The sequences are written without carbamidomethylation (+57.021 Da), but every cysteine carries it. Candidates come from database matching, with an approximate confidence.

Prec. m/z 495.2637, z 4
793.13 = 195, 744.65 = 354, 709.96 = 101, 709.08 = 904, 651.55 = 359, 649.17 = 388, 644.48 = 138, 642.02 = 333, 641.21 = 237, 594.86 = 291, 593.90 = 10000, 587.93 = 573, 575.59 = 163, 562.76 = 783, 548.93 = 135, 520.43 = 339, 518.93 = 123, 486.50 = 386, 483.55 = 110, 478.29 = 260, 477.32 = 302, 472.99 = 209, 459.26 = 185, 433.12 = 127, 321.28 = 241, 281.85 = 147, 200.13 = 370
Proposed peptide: AKPPPADDFIDIFEKFK (confidence 0.99)
Modified residues: none
Formula: C95H140N20O26
Error: +0.5 ppm
Explained intensity: 69%
Bond coverage: 5 of 16
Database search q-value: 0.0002
Precursor neutral mass: 1977.026 Da
Ions assigned:
520.43 → y(8)^2
651.55 → y(10)^2
709.08 → y(11)^2
744.65 → y(12)^2
200.13 → b(2)
593.90 → y(9)^2 or y(15)^3

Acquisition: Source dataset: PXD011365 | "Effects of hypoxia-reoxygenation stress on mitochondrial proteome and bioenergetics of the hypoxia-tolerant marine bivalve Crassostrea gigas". The sample material stems from Magallana gigas. Experimental condition: material: gill mitochondria; extract: phosphoprotein-enriched mitochondrial proteins. Protease for the digest: trypsin. Fragments were measured at unit resolution, so match them within 0.5 m/z.